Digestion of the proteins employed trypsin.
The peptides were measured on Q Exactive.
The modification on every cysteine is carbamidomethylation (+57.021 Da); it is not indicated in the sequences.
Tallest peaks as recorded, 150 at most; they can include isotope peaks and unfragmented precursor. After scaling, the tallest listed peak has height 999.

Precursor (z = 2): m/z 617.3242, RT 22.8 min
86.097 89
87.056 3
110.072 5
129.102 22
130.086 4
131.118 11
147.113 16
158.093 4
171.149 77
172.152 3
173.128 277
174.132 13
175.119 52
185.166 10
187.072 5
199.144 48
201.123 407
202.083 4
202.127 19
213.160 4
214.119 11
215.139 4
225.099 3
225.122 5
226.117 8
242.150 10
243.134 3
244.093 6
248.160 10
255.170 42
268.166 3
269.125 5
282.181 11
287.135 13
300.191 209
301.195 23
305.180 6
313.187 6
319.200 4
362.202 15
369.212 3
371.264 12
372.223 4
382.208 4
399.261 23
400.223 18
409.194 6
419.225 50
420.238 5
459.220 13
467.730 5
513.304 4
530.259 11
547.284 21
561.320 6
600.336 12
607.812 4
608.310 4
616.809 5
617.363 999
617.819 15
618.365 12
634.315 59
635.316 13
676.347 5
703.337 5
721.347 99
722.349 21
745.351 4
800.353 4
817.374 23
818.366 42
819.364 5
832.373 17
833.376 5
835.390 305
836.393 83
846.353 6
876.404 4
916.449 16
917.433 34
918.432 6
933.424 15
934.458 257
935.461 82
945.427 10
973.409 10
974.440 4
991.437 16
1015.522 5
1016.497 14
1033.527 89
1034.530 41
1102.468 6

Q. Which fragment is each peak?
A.
ion	m/z
y1 +K	147.11
y2 +T	248.16
y3 +G	305.18
y4 +G	362.20
y5 +G	419.23
y6 +Q	547.28
y7 +S	634.32
y8 +S	721.35
y9 +N	835.39
y10 +V	934.46
y10^2	467.73
y11 +V	1033.53
b2 +SL	201.12
b3 +V	300.19
b4 +V	399.26
b5 +N	513.30
b6 +S	600.34
y1-18	129.10
y1-17	130.09
y6-17	530.26
y8-18	703.34
y9-18	817.37
y9-17	818.37
y9-18^2	409.19
y10-18	916.45
y10-17	917.43
y10-17^2	459.22
y11-18	1015.52
y11-17	1016.50
b3-18	282.18
a2	173.13
a4	371.26
int VV-28	171.15
int LV-28	185.17
int VV	199.14
int NS	202.08
int LV	213.16
int VN	214.12
int VVN	313.19
L/I immonium	86.10
N immonium	87.06
int VV-28 M+1	172.15
a2 M+1	174.13
b2 M+1	202.13
b3 M+1	301.20
y7 M+1	635.32
y8 M+1	722.35
y9-17 M+1	819.36
y9 M+1	836.39
y10-17 M+1	918.43
y10 M+1	935.46
y11 M+1	1034.53

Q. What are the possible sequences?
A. SLVVNSSQGGGTK (confidence 99%)

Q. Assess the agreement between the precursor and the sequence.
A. The m/z should be 617.3253 in theory, so the error is -1.8 ppm.

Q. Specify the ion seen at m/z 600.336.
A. For m/z 600.336, the assignment is b6: the first 6 residues (SLVVNS), charge 1+.

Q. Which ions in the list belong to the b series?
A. b2, b3, b4, b5 and b6.

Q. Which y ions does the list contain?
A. y1, y2, y3, y4, y5, y6, y7, y8, y9, y10 and y11.